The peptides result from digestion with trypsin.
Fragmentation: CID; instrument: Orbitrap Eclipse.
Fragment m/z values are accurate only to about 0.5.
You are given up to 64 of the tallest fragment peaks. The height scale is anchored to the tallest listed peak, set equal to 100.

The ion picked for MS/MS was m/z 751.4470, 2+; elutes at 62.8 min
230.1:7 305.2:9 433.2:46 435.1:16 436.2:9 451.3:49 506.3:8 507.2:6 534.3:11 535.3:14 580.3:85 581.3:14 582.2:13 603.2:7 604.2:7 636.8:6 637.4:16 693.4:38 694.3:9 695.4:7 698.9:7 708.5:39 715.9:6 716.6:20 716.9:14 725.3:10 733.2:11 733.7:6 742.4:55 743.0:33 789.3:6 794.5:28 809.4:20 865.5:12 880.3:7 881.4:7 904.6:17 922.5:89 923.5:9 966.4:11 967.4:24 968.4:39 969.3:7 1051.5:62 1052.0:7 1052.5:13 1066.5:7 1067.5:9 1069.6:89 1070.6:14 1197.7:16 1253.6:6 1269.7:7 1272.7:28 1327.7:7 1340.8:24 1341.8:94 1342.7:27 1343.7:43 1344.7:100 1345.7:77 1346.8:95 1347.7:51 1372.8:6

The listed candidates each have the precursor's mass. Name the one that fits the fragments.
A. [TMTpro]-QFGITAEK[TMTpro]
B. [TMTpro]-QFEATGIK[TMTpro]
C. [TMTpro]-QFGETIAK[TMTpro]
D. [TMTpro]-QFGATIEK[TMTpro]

[TMTpro]-QFGATIEK[TMTpro], listed as D.

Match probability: 0.99
Ions assigned:
433.2,b1
451.3,y1
535.3,y7++
580.3,y2 or b2
637.4,b3
693.4,y3
694.3,y3 isotope
708.5,b4
742.4,p-H2O++
794.5,y4
809.4,b5
865.5,y5
904.6,y6-H2O or b6-H2O
922.5,y6
923.5,y6 isotope
1051.5,b7
1069.6,y7
1070.6,y7 isotope